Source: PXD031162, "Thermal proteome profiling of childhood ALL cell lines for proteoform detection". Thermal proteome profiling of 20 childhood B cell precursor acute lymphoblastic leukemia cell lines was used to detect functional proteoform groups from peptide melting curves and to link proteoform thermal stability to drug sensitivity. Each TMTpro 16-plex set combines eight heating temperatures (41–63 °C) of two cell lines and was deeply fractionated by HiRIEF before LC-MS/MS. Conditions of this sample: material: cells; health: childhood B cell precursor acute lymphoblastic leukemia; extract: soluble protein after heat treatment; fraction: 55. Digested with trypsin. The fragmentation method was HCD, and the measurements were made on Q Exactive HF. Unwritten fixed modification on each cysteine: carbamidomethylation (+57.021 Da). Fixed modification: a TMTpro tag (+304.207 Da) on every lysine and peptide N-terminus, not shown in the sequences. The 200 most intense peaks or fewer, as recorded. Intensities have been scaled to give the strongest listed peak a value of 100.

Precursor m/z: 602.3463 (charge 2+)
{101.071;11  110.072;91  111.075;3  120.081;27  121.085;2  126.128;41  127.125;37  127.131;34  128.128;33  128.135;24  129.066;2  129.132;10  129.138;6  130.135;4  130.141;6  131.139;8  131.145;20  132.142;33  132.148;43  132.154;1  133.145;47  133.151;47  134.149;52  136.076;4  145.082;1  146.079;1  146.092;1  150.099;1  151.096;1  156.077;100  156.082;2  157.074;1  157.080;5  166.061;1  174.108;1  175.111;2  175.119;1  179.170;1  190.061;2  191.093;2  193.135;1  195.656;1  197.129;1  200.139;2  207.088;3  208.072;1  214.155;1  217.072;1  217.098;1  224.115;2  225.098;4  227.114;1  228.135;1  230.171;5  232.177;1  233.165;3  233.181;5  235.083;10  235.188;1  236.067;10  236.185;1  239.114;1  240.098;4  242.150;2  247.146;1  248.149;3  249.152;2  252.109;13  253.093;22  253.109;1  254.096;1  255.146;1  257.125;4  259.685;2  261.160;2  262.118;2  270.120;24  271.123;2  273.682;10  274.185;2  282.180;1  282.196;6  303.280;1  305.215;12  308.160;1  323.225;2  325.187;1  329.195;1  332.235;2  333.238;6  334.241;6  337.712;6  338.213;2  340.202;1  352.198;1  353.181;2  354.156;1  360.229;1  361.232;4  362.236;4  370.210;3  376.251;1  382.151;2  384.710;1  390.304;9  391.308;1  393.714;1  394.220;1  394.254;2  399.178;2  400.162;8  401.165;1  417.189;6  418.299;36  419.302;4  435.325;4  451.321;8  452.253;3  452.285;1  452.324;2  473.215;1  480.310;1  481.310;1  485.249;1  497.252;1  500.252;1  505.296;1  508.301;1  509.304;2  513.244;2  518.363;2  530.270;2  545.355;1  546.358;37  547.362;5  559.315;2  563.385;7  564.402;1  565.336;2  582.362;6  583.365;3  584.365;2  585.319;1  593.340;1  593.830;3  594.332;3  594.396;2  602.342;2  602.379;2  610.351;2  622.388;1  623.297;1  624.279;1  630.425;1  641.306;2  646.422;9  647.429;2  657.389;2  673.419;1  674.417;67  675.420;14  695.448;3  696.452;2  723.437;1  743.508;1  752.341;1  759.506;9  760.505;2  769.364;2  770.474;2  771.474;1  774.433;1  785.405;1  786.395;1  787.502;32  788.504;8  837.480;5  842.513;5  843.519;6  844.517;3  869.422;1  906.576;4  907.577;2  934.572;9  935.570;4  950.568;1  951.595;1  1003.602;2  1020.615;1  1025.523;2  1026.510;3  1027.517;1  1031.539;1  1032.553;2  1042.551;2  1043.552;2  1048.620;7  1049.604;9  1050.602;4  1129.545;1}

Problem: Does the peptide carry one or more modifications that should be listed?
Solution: No, there is none to report.

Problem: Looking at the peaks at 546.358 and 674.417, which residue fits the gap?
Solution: The step is 128.059; glutamine (Q) has residue mass 128.059 and matches it.

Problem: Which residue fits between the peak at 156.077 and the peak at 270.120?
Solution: It works out to 114.043, which fits asparagine (N) (residue mass 114.043).

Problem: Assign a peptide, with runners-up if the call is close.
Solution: LQQLFNH, 99%

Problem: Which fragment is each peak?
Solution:
Imm-Q 101.071
Imm-H 110.072
Imm-H M+1 111.075
Imm-F 120.081
Imm-F M+1 121.085
reporter ion 126.128
reporter ion 127.125
reporter ion 127.131
reporter ion 128.128
reporter ion 128.135
reporter ion 129.132
reporter ion 129.138
reporter ion 130.135
reporter ion 130.141
reporter ion 131.139
reporter ion 131.145
reporter ion 132.142
reporter ion 132.148
reporter ion 132.154
reporter ion 133.145
reporter ion 133.151
reporter ion 134.149
y1 156.077
y1 M+1 157.080
internal QL-CO 214.155
internal LF-CO 233.165
internal QL 242.150
y2-H2O 252.109
y2-NH3 253.093
y2-NH3 M+1 254.096
y4-NH3(2+) 257.125
internal LF 261.160
internal FN 262.118
y2 270.120
y2 M+1 271.123
cleaved tag 305.215
internal QQL 370.210
a1 390.304
a1 M+1 391.308
y3-H2O 399.178
y3-NH3 400.162
y3-NH3 M+1 401.165
y3 417.189
b1 418.299
b1 M+1 419.302
y4-NH3 513.244
a2 518.363
y4 530.270
b2 546.358
b2 M+1 547.362
parent-H2O(2+) 593.340
parent-NH3(2+) 593.830
parent-NH3(2+) M+1 594.332
parent(2+) 602.342
y5-NH3 641.306
a3 646.422
a3 M+1 647.429
b3-NH3 657.389
b3 674.417
b3 M+1 675.420
a4 759.506
a4 M+1 760.505
y6-NH3 769.364
b4-NH3 770.474
b4-NH3 M+1 771.474
y6 786.395
b4 787.502
b4 M+1 788.504
a5 906.576
a5 M+1 907.577
b5 934.572
b5 M+1 935.570
a6 1020.615
b6 1048.620

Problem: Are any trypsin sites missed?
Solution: Zero missed sites.